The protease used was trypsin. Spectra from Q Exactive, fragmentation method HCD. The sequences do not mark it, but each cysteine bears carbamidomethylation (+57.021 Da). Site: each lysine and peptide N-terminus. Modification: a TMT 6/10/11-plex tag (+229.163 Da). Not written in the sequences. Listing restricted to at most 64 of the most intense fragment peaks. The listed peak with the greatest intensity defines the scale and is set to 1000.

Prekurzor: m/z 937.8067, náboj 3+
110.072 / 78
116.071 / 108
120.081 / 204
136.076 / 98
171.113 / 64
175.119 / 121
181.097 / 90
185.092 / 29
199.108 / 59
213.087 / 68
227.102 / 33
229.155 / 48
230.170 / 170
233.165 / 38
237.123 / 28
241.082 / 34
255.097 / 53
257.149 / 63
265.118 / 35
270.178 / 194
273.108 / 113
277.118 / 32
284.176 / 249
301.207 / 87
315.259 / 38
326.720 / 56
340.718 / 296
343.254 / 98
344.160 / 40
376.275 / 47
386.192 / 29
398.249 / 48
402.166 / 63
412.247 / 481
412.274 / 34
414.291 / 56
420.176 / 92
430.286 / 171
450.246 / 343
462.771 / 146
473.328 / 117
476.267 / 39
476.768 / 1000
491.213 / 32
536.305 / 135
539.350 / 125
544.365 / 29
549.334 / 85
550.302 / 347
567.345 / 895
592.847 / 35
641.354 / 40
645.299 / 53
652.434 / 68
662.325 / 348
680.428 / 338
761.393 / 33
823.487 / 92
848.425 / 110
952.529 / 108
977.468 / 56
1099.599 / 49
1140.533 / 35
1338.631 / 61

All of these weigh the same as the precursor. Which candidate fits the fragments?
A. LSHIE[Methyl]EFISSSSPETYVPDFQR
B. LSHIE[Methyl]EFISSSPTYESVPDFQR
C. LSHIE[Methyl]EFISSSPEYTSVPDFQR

Answer: B, LSHIE[Methyl]EFISSSPTYESVPDFQR. Matched b and y ions stand at 17 for A, 20 for B and 18 for C.

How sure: fairly high, 90%
Fragment matches:
* 476.768 = b6(2+)
* 567.345 = b3
* 412.247 = b5(2+)
* 662.325 = y5
* 550.302 = b7(2+)
* 450.246 = y3
* 680.428 = b4
* 340.718 = b4(2+)
* 284.176 = b3(2+)
* 120.081 = imm F
* 430.286 = b2
* 230.170 = whole tag
* 539.350 = a3
* 175.119 = y1
* 273.108 = internal E[Methyl]E
* 848.425 = y7
* 952.529 = b6
* 343.254 = b1
* 136.076 = imm Y
* 823.487 = b5
* 420.176 = internal E[Methyl]EF
* 181.097 = internal PT-18
* 549.334 = b3-18
* 110.072 = imm H
* 213.087 = internal PD
* 652.434 = a4
* 171.113 = internal PT-28
* 257.149 = internal IE[Methyl]
* 402.166 = internal E[Methyl]EF-18
* 1338.631 = y11
* 199.108 = internal PT
* 977.468 = y8
* 255.097 = internal E[Methyl]E-18
* 645.299 = y5-17
* 1099.599 = b7
* 229.155 = internal IE[Methyl]-28
* 641.354 = b9-18(2+)
* 315.259 = a1
* 1140.533 = y9
* 265.118 = internal TY
* 412.274 = b2-18
* 761.393 = y6
* 277.118 = internal EF
* 491.213 = internal PTYE
* 386.192 = internal IE[Methyl]E
* 185.092 = internal SP
* 237.123 = internal TY-28